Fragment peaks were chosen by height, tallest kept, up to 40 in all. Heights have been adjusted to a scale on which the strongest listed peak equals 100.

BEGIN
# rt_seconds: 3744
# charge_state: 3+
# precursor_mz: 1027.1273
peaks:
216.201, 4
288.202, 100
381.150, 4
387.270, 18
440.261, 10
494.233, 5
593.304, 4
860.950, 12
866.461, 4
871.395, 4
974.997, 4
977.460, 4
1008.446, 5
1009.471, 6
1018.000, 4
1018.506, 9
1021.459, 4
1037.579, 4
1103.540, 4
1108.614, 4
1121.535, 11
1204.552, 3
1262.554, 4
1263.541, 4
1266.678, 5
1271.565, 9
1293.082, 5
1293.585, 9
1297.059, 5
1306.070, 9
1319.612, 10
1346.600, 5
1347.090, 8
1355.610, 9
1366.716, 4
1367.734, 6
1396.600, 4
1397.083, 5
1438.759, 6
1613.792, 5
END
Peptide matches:
1) EGGHIVYDHLPTPSSPHESENEEC(triox)VRI: 35%
Measured neutral mass: 3078.360 Da
Ions assigned:
288.202: y2
381.150: b4
387.270: y3
494.233: b5
593.304: b6
871.395: b8
977.460: b18++
1008.446: b9
1021.459: parent-NH3+++
1103.540: b10-H2O
1121.535: b10
1262.554: b23-H2O++
1271.565: b23++
1293.585: y22++
1319.612: b12
1396.600: b25++

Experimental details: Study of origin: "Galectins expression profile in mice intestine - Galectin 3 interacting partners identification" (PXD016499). The sample is from Mus musculus. Recorded for this sample: strain: C57BL/6; material: jejunum enterocytes. The proteins were cleaved with trypsin. Fragment ions were generated by HCD.